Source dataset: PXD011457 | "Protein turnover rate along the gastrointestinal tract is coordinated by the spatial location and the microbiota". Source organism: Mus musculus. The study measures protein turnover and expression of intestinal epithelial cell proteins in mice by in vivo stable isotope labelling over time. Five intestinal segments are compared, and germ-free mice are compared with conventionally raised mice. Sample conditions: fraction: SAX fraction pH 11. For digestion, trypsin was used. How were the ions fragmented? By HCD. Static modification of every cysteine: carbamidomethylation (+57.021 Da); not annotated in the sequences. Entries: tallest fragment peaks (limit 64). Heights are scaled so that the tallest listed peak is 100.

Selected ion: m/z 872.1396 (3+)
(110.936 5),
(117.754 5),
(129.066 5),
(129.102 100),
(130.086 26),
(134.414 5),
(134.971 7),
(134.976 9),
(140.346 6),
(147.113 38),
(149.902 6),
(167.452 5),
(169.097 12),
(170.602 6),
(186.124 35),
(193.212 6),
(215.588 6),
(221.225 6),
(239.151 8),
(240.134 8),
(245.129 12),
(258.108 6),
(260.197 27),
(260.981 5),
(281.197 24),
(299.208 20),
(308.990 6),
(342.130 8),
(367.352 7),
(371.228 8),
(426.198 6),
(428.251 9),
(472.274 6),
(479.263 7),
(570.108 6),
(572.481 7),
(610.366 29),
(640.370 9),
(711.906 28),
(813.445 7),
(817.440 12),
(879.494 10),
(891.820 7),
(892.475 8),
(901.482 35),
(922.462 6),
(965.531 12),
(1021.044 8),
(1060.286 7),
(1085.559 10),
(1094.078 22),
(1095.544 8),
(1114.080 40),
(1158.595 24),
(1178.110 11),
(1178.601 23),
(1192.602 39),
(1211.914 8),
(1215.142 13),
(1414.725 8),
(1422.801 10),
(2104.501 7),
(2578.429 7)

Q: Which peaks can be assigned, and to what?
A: 147.113 -> y1+ +K, 260.197 -> y2+ +I, 817.440 -> y8+, 1095.544 -> y10+ +FM, 1192.602 -> y11+ +P, 901.482 -> y16++, 965.531 -> y17++ +K, 1094.078 -> y19++ +EQ, 1158.595 -> y20++ +E, 1215.142 -> y21++ +L, 186.124 -> b2+ +GK, 299.208 -> b3+ +L, 428.251 -> b4+ +E, 813.445 -> b7+ +EQK, 1422.801 -> b12+, 711.906 -> b12++, 1114.080 -> b20++, 1178.110 -> b21++ +Q, 129.102 -> y1-H2O+, 130.086 -> y1-NH3+, 371.228 -> y3-NH3+, 1021.044 -> y18-NH3++, 1085.559 -> y19-NH3++, 169.097 -> b2-NH3+, 281.197 -> b3-H2O+, 129.066 -> internal GA, 245.129 -> internal PF, 258.108 -> internal EQ, 610.366 -> internal PERVK

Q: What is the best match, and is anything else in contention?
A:
1. GKLEEQKPERVKPFMTGAAEQIK	secure